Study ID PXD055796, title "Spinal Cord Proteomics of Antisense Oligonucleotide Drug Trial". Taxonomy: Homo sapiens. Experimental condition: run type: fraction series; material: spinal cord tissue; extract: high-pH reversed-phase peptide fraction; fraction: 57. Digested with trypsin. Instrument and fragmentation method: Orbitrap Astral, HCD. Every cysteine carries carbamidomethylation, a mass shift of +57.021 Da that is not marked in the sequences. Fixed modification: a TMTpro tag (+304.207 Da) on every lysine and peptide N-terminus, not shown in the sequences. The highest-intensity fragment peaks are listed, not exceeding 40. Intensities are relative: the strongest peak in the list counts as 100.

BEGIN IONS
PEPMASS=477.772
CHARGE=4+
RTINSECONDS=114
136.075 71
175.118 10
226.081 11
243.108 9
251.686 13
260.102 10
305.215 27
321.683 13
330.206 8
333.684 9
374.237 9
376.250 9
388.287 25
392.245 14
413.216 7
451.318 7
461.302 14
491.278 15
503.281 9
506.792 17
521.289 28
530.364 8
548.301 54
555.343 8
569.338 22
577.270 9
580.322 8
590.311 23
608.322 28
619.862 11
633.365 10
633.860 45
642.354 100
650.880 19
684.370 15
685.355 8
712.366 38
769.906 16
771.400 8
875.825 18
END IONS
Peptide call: SESPKEPEQLR [99%]
Modifications: only the fixed ones
Formula: C70[13C]14H140N18[15N]4O27
Monoisotopic mass: 1907.0609 Da
Share of listed intensity explained: 46%
Backbone bonds with an ion: 6 of 10
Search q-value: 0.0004
Order not shown by the fragments: P4-K5, P7-L10
Fragment matches:
m/z 175.118: y1
m/z 305.215: intact tag
m/z 321.683: y5 2+
m/z 392.245: b1
m/z 503.281: b2-H2O
m/z 521.289: b2
m/z 530.364: int PK
m/z 569.338: b5 2+
m/z 580.322: a3
m/z 590.311: b3-H2O
m/z 608.322: b3
m/z 633.860: b6 2+
m/z 642.354: y5
m/z 650.880: y8 2+
m/z 771.400: y6